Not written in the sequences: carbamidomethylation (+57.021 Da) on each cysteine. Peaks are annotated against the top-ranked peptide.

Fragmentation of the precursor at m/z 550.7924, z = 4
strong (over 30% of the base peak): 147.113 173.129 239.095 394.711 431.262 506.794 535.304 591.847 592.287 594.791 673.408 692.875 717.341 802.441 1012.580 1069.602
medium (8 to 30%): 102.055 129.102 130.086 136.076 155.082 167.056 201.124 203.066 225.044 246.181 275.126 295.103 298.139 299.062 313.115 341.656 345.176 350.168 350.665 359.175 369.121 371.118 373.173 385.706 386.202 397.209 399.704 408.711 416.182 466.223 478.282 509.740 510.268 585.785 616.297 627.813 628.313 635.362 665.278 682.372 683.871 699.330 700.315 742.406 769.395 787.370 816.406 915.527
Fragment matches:
imm. E 102.06
b2++ 129.10
internal GP 155.08
internal TV-CO 173.13
internal TV 201.12
internal DS 203.07
b6-H2O++ 350.17
b6-NH3++ 350.67
b6++ 359.18
internal DSLG 373.17
internal GPLE 397.21
b7-H2O++ 399.70
b7++ 408.71
b8++ 466.22
y9++ 506.79
b9++ 509.74
y10++ 535.30
b11-H2O++ 585.79
y11++ 591.85
b11++ 594.79
b5 616.30
y12++ 635.36
y13-H2O++ 683.87
y13++ 692.88
b6-H2O 699.33
b6-NH3 700.32
b6 717.34
y14++ 742.41
y7 802.44
b7 816.41
y8 915.53
y9 1012.58
y10 1069.60
Match: KKDDETVDSLGPLEKGQVKN
Probability correct: 99%
Modified residues: none; Molecular formula: C93H158N26O35; Error: +1.0 ppm; Taxon: Homo sapiens; Measured neutral mass: 2199.140 Da; Stretches of unproven order: D3-E5, E14-N20

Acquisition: Source organism: Homo sapiens. This is a methods study that refines preparation of the anti-K-GG (di-glycine remnant) antibody for routine enrichment and quantification of ubiquitination sites. Triple-SILAC Jurkat cells were left untreated or treated with the proteasome inhibitor MG132 or the deubiquitinase inhibitor PR-619, K-GG enriched and fractionated by basic reversed-phase chromatography. Separate runs titrate the protein input amount and the amount of crosslinked antibody. Recorded for this sample: strain: Jurkat; extract: K-GG peptide immunoprecipitation; method: SILAC triple labelling (light/medium/heavy), basic reversed-phase fractionation; fraction: basic reversed-phase fraction 5. Note that fragmentation was by HCD.